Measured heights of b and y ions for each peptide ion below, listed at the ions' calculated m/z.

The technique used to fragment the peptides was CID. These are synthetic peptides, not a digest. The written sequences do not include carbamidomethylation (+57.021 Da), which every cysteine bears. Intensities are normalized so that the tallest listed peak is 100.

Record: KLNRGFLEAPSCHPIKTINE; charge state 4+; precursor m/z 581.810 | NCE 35
242.186, 1 b2
256.669, 1 b4++
262.103, 6 y2
277.173, 1 b7+++
285.180, 1 b5++
302.669, 1 y5++
320.187, 1 b8+++
343.866, 1 b9+++
356.229, 1 b3
358.714, 2 b6++
359.211, 2 y6++
371.190, 1 y9+++
375.187, 1 y3
376.217, 1 b10+++
400.201, 2 y10+++
405.228, 2 b11+++
407.737, 33 y7++
415.256, 10 b7++
432.552, 14 y11+++
456.231, 5 y12+++
458.571, 3 b12+++
476.235, 7 y4
476.267, 7 y8++
479.777, 8 b8++
504.258, 30 b13+++
512.330, 3 b4
515.296, 31 b9++
536.609, 11 b14+++
536.940, 8 y14+++
556.282, 4 y9++
563.822, 9 b10++
585.963, 1 y15+++
599.798, 3 y10++
604.330, 10 y5
607.338, 5 b11++
617.002, 4 b16+++
648.324, 62 y11++
650.684, 7 b17+++
657.004, 3 y17+++
683.843, 40 y12++
687.353, 36 b12++
688.379, 34 b18+++
695.018, 32 y18+++
716.420, 4 b6
717.414, 9 y6
732.713, 100 y19+++
748.364, 18 y13++
755.883, 40 b13++
804.906, 8 y14++
814.467, 54 y7
829.504, 3 b7
860.951, 5 b15++
878.440, 1 y15++
906.951, 1 y16++
924.999, 3 b16++
951.526, 2 y8
958.547, 5 b8
975.523, 1 b17++
1029.584, 5 b9
1089.086, 1 b19++
1111.556, 1 y9
1126.637, 1 b10
1198.589, 1 y10
1213.669, 1 b11
1295.641, 1 y11
1366.678, 1 y12
1510.758, 1 b13

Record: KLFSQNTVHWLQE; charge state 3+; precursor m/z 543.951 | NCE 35
195.131, 1 b3++
242.186, 1 b2
276.119, 3 y2
302.676, 1 b5++
359.698, 1 b6++
389.203, 1 y3
389.255, 1 b3
410.222, 5 b7++
456.732, 1 y7++
459.756, 2 b8++
476.287, 1 b4
513.754, 1 y8++
528.285, 3 b9++
575.282, 1 y4
604.345, 1 b5
621.299, 2 y10++
621.325, 2 b10++
677.867, 35 b11++
712.341, 1 y5
718.388, 1 b6
741.896, 100 b12++
751.375, 1 y12++
811.410, 1 y6
819.436, 1 b7
912.457, 1 y7
918.504, 1 b8
1026.500, 1 y8
1055.563, 1 b9
1154.559, 1 y9
1241.591, 1 y10
1241.643, 1 b10

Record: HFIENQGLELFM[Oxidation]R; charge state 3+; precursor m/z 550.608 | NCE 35
175.119, 5 y1
235.115, 2 y3++
264.134, 1 b4++
285.135, 1 b2
291.657, 7 y4++
321.156, 4 b5++
322.154, 14 y2
356.178, 11 y5++
385.185, 19 b6++
398.219, 6 b3
412.720, 13 y6++
413.696, 59 b7++
441.231, 14 y7++
469.223, 82 y3
470.238, 91 b8++
505.260, 5 y8++
527.261, 14 b4
534.759, 58 b9++
562.282, 1 y9++
582.307, 76 y4
591.301, 65 b10++
626.803, 1 y10++
641.304, 7 b5
664.835, 18 b11++
683.345, 1 y11++
711.349, 100 y5
738.353, 23 b12++
756.879, 1 y12++
769.363, 15 b6
824.433, 11 y6
826.384, 50 b7
881.455, 19 y7
939.468, 10 b8
1009.514, 1 y8
1068.511, 18 b9
1181.595, 1 b10

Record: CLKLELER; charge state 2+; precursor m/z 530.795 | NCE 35
175.119, 10 y1
258.154, 1 b4++
273.648, 1 y4++
274.122, 19 b2
304.162, 5 y2
330.190, 1 y5++
379.217, 1 b6++
394.237, 32 y6++
402.217, 7 b3
417.246, 26 y3
443.739, 1 b7++
450.779, 8 y7++
515.301, 17 b4
546.288, 46 y4
644.344, 11 b5
659.372, 100 y5
757.428, 4 b6
787.467, 84 y6
886.470, 12 b7
900.551, 2 y7

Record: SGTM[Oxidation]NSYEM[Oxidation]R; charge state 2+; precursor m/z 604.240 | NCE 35
175.119, 3 y1
246.108, 6 b3
322.154, 38 y2
393.144, 13 b4
408.171, 2 y6++
451.197, 67 y3
481.689, 49 y7++
507.187, 17 b5
532.213, 100 y8++
560.724, 19 y9++
594.219, 10 b6
614.260, 87 y4
701.292, 80 y5
757.282, 8 b7
815.335, 98 y6
886.325, 13 b8
962.371, 24 y7
1033.360, 10 b9
1063.418, 1 y8

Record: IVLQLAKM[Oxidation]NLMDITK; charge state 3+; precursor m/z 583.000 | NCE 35
181.126, 1 y3++
213.160, 11 b2
248.160, 3 y2
304.160, 1 y5++
326.244, 3 b3
361.245, 4 y3
383.763, 2 b7++
454.302, 5 b4
457.281, 5 b8++
476.271, 12 y4
491.241, 7 y8++
514.302, 39 b9++
555.288, 16 y9++
567.386, 11 b5
570.844, 100 b10++
590.807, 4 y10++
607.312, 77 y5
636.364, 9 b11++
638.424, 12 b6
647.349, 11 y11++
693.878, 6 b12++
711.378, 16 y12++
720.396, 7 y6
750.420, 9 b13++
766.519, 7 b7
767.920, 96 y13++
800.944, 8 b14++
817.454, 16 y14++
834.439, 5 y7
913.554, 3 b8
981.474, 1 y8
1027.597, 7 b9
1109.569, 1 y9
1140.681, 1 b10
1180.606, 1 y10
1293.691, 1 y11
1386.748, 1 b12